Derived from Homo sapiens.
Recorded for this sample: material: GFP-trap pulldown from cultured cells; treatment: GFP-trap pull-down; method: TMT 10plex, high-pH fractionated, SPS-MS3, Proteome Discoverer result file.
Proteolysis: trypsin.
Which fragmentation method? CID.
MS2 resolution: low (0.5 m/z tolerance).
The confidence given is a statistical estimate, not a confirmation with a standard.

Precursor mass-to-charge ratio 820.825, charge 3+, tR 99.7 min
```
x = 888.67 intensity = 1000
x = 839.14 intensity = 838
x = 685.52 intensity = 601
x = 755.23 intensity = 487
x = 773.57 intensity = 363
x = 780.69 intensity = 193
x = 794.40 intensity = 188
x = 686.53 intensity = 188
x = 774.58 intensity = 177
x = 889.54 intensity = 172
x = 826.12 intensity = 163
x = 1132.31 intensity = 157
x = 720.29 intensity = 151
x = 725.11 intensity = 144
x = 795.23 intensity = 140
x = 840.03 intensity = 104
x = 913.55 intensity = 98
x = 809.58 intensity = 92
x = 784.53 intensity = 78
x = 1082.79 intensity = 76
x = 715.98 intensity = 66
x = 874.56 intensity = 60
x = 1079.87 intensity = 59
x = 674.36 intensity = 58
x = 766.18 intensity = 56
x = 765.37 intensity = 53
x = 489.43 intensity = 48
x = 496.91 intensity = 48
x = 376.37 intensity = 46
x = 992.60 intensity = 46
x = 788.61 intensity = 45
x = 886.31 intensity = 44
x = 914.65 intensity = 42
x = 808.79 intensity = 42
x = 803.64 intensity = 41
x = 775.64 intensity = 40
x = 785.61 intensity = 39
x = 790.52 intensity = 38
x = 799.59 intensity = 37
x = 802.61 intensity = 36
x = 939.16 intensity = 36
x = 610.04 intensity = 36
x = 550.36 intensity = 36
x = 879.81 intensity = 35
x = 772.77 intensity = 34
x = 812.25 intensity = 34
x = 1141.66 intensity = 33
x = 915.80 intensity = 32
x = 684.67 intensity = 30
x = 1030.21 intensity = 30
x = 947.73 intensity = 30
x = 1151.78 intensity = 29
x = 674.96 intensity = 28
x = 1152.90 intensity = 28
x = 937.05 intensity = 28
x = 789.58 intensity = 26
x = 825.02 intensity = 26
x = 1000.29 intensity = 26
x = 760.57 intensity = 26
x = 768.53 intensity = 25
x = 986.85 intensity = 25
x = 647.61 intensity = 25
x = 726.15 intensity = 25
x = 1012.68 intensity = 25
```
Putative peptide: [TMT6plex]-LK[TMT6plex]YEPEETVEVPVLK[TMT6plex]
Match confidence: 0.99
Calculated monoisotopic mass: 2459.4496 Da
Explained intensity: 44%
Cleavages seen: 10 of 14
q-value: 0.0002
Protein match: Protein Spindly (SPDL1, Q96EA4)
Order not shown by the fragments: L1-Y3, P5-E7
Interpreted peaks: y1 at 376.37, y2 at 489.43, b7++ at 674.36, y4 at 685.52, b8++ at 725.11, y5 at 784.53, y5 isotope at 785.61, y12++ at 799.59, b10++ at 839.14, b11++ at 888.67, y6 at 913.55, y6 isotope at 914.65, b12++ at 937.05, b4 at 992.60, y7 at 1012.68